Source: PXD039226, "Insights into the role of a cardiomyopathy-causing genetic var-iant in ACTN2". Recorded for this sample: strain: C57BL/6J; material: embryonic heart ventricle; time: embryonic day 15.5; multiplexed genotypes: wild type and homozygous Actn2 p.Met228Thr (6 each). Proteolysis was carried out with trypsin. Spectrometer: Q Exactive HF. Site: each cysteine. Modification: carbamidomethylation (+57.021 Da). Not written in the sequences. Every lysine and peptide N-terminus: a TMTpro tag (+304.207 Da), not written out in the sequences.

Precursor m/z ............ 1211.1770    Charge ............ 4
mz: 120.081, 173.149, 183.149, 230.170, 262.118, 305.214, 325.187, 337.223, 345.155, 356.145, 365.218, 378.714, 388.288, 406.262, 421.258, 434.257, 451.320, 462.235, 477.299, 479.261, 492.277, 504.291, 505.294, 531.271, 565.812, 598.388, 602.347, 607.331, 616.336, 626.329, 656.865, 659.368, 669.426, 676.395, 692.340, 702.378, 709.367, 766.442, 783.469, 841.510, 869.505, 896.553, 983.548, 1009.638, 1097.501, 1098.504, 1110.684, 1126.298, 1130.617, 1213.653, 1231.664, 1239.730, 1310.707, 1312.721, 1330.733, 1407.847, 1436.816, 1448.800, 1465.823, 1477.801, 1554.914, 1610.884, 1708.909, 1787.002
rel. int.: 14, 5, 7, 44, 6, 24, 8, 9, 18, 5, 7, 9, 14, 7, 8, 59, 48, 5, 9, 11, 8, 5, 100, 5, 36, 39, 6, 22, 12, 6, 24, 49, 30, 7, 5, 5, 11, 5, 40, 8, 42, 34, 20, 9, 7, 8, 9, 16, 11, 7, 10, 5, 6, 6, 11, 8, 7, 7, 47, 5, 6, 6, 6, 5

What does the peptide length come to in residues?
Residues: 33.

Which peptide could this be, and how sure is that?
EAPGPINFTVFLTMFGEKLKGADPEETILNAFK
Conf.: 0.99

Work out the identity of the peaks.
120.08 → imm(F)
262.12 → int NF
305.21 → tag ion
325.19 → int PIN
356.15 → int PEE
365.22 → int PGPI
406.26 → a1
434.26 → b1
451.32 → y1
462.24 → int NFTV
477.30 → a2
479.26 → int PGPIN
505.29 → b2
598.39 → y2
602.35 → b3
626.33 → int PGPINF
659.37 → b4
669.43 → y3
676.40 → int KGAD
766.44 → y4-NH3
783.47 → y4
841.51 → a6
869.51 → b6
896.55 → y5
983.55 → b7
1009.64 → y6
1110.68 → y7
1126.30 → b23³⁺
1130.62 → b8
1213.65 → b9-H2O
1231.66 → b9
1239.73 → y8
1312.72 → b10-H2O
1330.73 → b10
1448.80 → y10-NH3
1465.82 → y10
1477.80 → b11
1708.91 → y13

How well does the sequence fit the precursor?
m/z (calc) = 1211.1791; error = -1.7 ppm.

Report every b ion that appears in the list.
b1, b2, b3, b4, b6, b7, b8, b9, b10, b11 and b23.